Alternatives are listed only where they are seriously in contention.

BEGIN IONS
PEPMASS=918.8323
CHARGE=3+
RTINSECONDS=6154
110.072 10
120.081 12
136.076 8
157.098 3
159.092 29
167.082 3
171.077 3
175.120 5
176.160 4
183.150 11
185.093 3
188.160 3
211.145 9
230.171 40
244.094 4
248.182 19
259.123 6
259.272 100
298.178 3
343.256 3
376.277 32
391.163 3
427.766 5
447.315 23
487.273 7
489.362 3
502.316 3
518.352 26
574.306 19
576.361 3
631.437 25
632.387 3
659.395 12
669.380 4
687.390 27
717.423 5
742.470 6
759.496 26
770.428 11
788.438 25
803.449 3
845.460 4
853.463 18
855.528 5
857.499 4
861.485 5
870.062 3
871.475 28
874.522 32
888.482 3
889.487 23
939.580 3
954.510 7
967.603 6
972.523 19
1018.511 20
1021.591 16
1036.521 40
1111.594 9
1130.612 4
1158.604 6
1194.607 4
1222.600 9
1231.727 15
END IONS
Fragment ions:
  376.277 y1
  447.315 y2
  518.352 y3
  631.437 y4
  759.496 y5
  874.522 y6
  1021.591 y7
  1231.727 y9
  487.273 b2
  574.306 b3
  687.390 b4
  788.438 b5
  889.487 b6
  1036.521 b7
  1222.600 b8
  742.470 y5-NH3
  857.499 y6-NH3
  669.380 b4-H2O
  770.428 b5-H2O
  871.475 b6-H2O
  972.523 b7-CH4SO
  1018.511 b7-H2O
  1158.604 b8-CH4SO
  659.395 a4
  1194.607 a8
  157.098 int. SP-CO
  167.082 int. SP-H2O
  183.150 int. PL-CO
  185.093 int. SP
  211.145 int. PL
  244.094 int. N[+0.9840]Q
  298.178 int. SPL
  391.163 int. FN[+0.9840]Q
  120.081 imm. F
  159.092 imm. W
  230.171 tag ion
Proposed sequence: [+229.1629]-EQSITTM[+15.9949]WLTSPLFN[+0.9840]QLAAK[+229.1629] (98%)
Modifications: a TMT 6/10/11-plex tag on the N-terminus, oxidation on M7, deamidation on N15 and a TMT 6/10/11-plex tag on K20
Precursor error: +1.3 ppm
Intensity explained: 70%
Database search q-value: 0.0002
Source protein: Surfactin synthase subunit 2 (srfAB, Q04747)
Neutral mass: 2753.475 Da
Order not shown by the fragments: E1-Q2, L9-S11, P12-L13

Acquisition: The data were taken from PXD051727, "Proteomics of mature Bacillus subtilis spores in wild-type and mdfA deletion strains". The sample was obtained from Bacillus subtilis PY79. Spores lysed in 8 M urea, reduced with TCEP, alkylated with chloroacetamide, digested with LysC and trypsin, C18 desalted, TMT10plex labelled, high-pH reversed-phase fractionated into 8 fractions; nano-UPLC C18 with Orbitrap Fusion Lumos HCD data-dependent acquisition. Sample details: strain: PY79; material: mature spores; extract: high pH reversed-phase peptide fraction; fraction: 6. The digesting enzyme was trypsin.